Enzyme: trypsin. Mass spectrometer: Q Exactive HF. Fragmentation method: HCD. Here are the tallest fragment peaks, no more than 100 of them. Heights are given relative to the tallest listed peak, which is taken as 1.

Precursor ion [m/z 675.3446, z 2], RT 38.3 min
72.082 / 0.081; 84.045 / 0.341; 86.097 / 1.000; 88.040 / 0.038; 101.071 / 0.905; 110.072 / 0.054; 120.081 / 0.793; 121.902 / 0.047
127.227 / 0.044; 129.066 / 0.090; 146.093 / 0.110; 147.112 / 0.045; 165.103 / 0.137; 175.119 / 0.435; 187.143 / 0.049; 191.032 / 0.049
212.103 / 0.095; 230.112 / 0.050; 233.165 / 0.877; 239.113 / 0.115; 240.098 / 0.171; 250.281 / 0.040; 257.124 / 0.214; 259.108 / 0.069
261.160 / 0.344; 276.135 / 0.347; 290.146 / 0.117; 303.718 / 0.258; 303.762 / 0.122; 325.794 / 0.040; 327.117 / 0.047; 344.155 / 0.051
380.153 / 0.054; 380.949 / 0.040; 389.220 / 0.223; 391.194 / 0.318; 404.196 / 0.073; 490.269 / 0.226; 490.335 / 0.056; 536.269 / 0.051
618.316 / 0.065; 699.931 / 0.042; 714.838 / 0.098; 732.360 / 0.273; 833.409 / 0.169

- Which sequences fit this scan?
    IFQQTGGQVTDR - secure

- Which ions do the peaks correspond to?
  72.082: imm(V); 84.045: imm(Q-17); 86.097: imm(L/I); 88.040: imm(D); 101.071: imm(Q); 120.081: imm(F); 175.119: y1; 212.103: int(QT-18); 230.112: int(QT); 233.165: a2; 257.124: int(QQ); 261.160: b2; 276.135: int(FQ); 290.146: y2; 344.155: int(QTGG); 389.220: b3; 391.194: y3; 404.196: int(FQQ); 490.269: y4; 536.269: y10-18^2; 618.316: b5; 732.360: b7; 833.409: y8

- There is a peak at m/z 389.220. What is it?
  Peak at m/z 389.220, assigned b3: the first 3 residues (IFQ), charge 1+.